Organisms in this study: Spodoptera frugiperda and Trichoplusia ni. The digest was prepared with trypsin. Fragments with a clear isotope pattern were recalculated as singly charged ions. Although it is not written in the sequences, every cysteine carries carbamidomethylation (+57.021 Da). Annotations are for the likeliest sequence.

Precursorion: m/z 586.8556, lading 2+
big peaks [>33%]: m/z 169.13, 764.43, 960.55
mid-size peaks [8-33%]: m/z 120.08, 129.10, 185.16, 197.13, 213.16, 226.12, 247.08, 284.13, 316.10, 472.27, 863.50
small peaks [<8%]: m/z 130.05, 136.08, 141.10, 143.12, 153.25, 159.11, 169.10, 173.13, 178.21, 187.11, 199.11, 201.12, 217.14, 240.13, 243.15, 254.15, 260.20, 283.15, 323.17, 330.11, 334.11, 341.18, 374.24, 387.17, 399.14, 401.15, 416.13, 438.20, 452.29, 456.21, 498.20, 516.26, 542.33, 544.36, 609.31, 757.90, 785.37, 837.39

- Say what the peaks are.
  260.20 y2 +KL; 374.24 y3 +N; 764.43 y7; 863.50 y8 +V; 960.55 y9 +P; 213.16 b2 +LV; 185.16 a2; 169.13 internal VP-CO; 197.13 internal VP; 243.15 internal NK; 254.15 internal PVG; 136.08 immonium Y

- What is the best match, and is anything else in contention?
  LVPVGYGINKL
Chance of being right: 99%